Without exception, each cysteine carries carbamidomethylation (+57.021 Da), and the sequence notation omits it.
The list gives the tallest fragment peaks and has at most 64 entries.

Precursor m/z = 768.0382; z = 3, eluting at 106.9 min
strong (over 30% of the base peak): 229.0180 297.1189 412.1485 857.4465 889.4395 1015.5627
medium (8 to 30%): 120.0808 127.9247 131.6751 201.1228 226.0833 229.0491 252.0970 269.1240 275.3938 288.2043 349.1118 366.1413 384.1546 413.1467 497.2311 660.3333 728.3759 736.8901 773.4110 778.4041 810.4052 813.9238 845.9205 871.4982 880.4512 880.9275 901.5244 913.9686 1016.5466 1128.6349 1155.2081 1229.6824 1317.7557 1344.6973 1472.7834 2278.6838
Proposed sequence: (pyro)-QNADISAM(ox)QDTINKLENELR (prob. 99%)
Modified residues: cyclisation to pyroglutamate on the N-terminus and oxidation on M8; Molecular formula: C94H156N28O37S; Precursor error: +0.9 ppm; Bonds covered: 15 of 19; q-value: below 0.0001; Species: Homo sapiens; Precursor neutral mass: 2301.093 Da; Stretches of unproven order: Q1-N2, E16-E18, L19-R20
Peaks accounted for: IS internal 201.1228, b2 226.0833, a3 269.1240, y2 288.2043, b3 297.1189, a4 384.1546, b4 412.1485, y5 660.3333, y12-NH3^2+ 728.3759, y12^2+ 736.8901, y6 773.4110, y13-CH4SO^2+ 778.4041, y13^2+ 810.4052, y14-CH4SO^2+ 813.9238, y14^2+ 845.9205, y15-CH4SO^2+ 857.4465, y15-H2O^2+ 880.4512, y15-NH3^2+ 880.9275, y15^2+ 889.4395, y7 901.5244, y8 1015.5627, y9 1128.6349, y10 1229.6824, y11 1344.6973, y12 1472.7834

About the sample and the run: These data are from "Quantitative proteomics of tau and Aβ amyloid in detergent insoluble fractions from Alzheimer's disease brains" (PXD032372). Species of origin: Homo sapiens. Recorded for this sample: material: frontal cortex; clinical group: Alzheimer's disease. The proteins were cleaved with trypsin. Tandem mass spectra were obtained on Orbitrap Eclipse by means of HCD fragmentation.